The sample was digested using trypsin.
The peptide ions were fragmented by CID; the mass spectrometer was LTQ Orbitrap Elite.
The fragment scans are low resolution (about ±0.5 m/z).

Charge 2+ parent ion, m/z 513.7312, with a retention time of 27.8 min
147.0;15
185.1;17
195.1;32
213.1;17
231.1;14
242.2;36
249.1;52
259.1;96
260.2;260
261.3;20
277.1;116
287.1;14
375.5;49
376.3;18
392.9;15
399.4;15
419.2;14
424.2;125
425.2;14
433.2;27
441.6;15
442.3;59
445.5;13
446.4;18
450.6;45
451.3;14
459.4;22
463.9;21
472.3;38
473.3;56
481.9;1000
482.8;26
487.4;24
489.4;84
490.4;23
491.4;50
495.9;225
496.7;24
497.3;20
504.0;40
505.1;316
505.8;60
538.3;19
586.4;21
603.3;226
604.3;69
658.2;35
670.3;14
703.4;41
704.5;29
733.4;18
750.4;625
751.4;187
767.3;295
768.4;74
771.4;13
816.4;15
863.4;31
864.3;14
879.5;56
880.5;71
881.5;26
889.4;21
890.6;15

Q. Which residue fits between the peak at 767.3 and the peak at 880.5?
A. The residue matching the gap of 113.2 is leucine or isoleucine (L/I), residue mass 113.1.

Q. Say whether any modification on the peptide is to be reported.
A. Yes, report oxidation on M1.

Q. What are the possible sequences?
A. M[Oxidation]EFNNDIK
Probability correct: 0.99
Other contenders: none in contention

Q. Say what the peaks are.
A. 242.2 -> y2-H2O; 249.1 -> a2; 259.1 -> b2-H2O; 260.2 -> y2; 277.1 -> b2; 424.2 -> b3; 425.2 -> b3+i; 472.3 -> y4-NH3; 489.4 -> y4; 490.4 -> y4+i; 505.1 -> precursor-H2O²⁺; 538.3 -> b4; 586.4 -> y5-NH3; 603.3 -> y5; 604.3 -> y5+i; 750.4 -> y6; 751.4 -> y6+i; 767.3 -> b6; 768.4 -> b6+i; 863.4 -> b7-NH3; 864.3 -> b7-NH3+i; 879.5 -> y7; 880.5 -> b7; 881.5 -> b7+i

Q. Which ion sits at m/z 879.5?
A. Ion y7 is the peak at m/z 879.5: the last 7 residues (EFNNDIK), charge 1+.

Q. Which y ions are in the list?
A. y2, y4, y5, y6 and y7.

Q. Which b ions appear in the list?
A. b2, b3, b4, b6 and b7.